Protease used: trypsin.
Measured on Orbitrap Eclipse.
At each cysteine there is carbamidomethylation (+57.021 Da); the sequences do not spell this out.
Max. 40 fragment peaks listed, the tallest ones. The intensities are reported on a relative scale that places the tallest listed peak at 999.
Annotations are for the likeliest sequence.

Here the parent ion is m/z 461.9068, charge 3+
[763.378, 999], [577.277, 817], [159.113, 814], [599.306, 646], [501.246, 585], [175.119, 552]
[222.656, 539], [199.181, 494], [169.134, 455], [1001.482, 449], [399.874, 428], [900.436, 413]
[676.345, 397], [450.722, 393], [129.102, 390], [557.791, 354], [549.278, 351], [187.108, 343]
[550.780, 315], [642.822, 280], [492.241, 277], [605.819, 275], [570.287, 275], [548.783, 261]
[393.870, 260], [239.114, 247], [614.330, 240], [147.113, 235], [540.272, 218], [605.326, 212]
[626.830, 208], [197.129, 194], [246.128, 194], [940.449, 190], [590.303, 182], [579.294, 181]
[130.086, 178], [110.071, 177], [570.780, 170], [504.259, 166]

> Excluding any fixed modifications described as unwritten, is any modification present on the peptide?
Negative.

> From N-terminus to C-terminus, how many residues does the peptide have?
13 residues long.

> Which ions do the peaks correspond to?
147.113 -> y1 +K, 577.277 -> y5, 676.345 -> y6 +V, 763.378 -> y7 +S, 900.436 -> y8 +H, 450.722 -> y8^2, 1001.482 -> y9 +T, 501.246 -> y9^2, 550.780 -> y10^2 +V, 599.306 -> y11^2 +P, 399.874 -> y11^3, 642.822 -> y12^2 +S, 187.108 -> b2 +VS, 129.102 -> y1-18, 130.086 -> y1-17, 492.241 -> y9-18^2, 590.303 -> y11-18^2, 159.113 -> a2, 169.134 -> internal-PV-28, 197.129 -> internal-PV, 239.114 -> internal-TH, 110.071 -> imm H

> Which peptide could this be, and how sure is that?
- VSPVTHSVGNCVK 99%